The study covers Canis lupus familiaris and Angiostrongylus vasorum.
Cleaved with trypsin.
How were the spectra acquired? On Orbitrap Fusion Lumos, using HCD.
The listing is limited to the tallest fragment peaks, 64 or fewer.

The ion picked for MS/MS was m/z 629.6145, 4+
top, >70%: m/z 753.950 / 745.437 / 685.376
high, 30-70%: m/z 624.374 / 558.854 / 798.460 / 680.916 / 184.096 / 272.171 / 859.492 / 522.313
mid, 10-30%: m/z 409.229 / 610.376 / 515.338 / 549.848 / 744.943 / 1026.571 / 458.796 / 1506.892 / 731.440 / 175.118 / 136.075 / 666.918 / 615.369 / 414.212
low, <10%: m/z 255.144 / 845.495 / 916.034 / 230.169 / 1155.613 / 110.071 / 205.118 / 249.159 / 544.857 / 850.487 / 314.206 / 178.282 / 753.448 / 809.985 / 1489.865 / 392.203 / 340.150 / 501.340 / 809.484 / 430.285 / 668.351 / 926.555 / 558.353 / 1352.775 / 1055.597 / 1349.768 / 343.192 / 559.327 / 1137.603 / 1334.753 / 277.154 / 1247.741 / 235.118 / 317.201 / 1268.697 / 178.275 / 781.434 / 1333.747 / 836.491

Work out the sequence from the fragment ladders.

The precursor ion (m/z 629.6145, charge 4+) has a neutral mass of 2514.429 Da.

Starting from water plus a proton (19.018), the y series reads from the C-terminus:
y1 175.118: +156.100 = R
y2 272.171: +97.053 = P
y3 409.229: +137.058 = H
y4 522.313: +113.084 = L/I
y5 685.376: +163.063 = Y
y6 798.460: +113.084 = L/I
y(n) 1026.571: +228.111 = a gap that fits D + L/I, or E + V, or M + P (order open)
y(n) 1155.613: +129.042 = E
y(n) 1268.697: +113.084 = L/I
What is left from the last y ion to MH+: 1246.74 = a gap of unknown composition

We read the b series from the N-terminus, starting from a proton (1.007):
b1 317.201: +316.194 = S with the terminal +229.16
b2 430.285: +113.084 = L/I
b3 559.327: +129.042 = E
b(n) 1247.741: +688.414 = a gap of unknown composition
b(n) 1489.865: +242.124 = a gap that fits E + L/I (order open)

The steps fix [TMT6plex]-SLE<gap 688.414>LE<gap 228.111>LYLHPR, where a mass stands for residues that they leave open. Mass does not tell L from I, so L stands for either.

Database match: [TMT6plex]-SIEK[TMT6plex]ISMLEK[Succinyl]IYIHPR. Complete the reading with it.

688.414: K[TMT6plex]ISM, 688.414 by calculation
228.111: K[Succinyl], 228.111 by calculation
The whole peptide comes to 2514.429 Da, against 2514.429 measured.

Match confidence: fairly high, 90%
Explained peaks: 110.071 [Imm-H], 136.075 [Imm-Y], 175.118 [y1], 205.118 [y3++], 230.169 [tag ion], 235.118 [internal HP], 249.159 [internal IY-CO], 255.144 [y2-NH3], 272.171 [y2], 277.154 [internal IY], 317.201 [b1], 343.192 [y5++], 392.203 [y3-NH3], 409.229 [y3], 414.212 [internal YIH], 430.285 [b2], 458.796 [b4++], 515.338 [b5++], 522.313 [y4], 549.848 [b6-H2O++], 558.854 [b6++], 559.327 [b3], 615.369 [b7-H2O++], 624.374 [b7++], 668.351 [y5-NH3], 680.916 [b8++], 685.376 [y5], 745.437 [b9++], 781.434 [y6-NH3], 798.460 [y6], 850.487 [b10-H2O++], 859.492 [b10++], 916.034 [b11++], 1026.571 [y7], 1137.603 [y8-H2O], 1155.613 [y8], 1247.741 [b7], 1268.697 [y9], 1489.865 [b9]